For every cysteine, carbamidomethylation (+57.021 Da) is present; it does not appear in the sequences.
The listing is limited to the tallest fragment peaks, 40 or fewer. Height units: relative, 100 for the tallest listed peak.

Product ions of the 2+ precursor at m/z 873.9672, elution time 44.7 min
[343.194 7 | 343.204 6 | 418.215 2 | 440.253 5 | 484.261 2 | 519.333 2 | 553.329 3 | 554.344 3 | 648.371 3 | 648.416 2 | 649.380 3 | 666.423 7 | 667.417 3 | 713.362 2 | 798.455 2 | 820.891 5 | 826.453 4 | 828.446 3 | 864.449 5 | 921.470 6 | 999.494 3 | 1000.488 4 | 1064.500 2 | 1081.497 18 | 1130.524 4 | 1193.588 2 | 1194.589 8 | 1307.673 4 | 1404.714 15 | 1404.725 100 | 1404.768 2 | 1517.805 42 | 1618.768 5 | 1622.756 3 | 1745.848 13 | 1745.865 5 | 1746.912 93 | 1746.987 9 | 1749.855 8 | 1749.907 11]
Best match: TQIPLLCGTDEIMKK - 0.99
Mods: only the fixed ones | Molecular formula: C75H131N19O24S2 | Calculated monoisotopic mass: 1745.9056 Da | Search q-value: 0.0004 | Species: Chryseobacterium nematophagum | Precursor neutral mass: 1745.920 Da | Residues the ladder does not order: T1-Q2, T9-D10, I12-K15
Labelled peaks: b3 343.19 | b4 440.25 | int(PLLC) 484.26 | y4 519.33 | b5 553.33 | y5 648.37 | b6-H2O 648.42 | b6-NH3 649.38 | b6 666.42 | a7 798.46 | b7 826.45 | y7 864.45 | y8 921.47 | y9 1081.50 | y10 1194.59 | y11 1307.67 | y12 1404.73 | y13 1517.81 | parent 1746.91

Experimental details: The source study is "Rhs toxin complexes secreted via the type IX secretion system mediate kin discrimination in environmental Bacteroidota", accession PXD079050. Biological source: Chryseobacterium nematophagum. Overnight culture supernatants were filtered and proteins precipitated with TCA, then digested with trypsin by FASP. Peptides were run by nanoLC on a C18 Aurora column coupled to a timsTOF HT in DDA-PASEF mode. Recorded for this sample: material: culture supernatant (secreted proteins); genotype: wild type; time: overnight culture; extract: TCA precipitation. Cleavage enzyme: trypsin. Source instrument: timsTOF HT.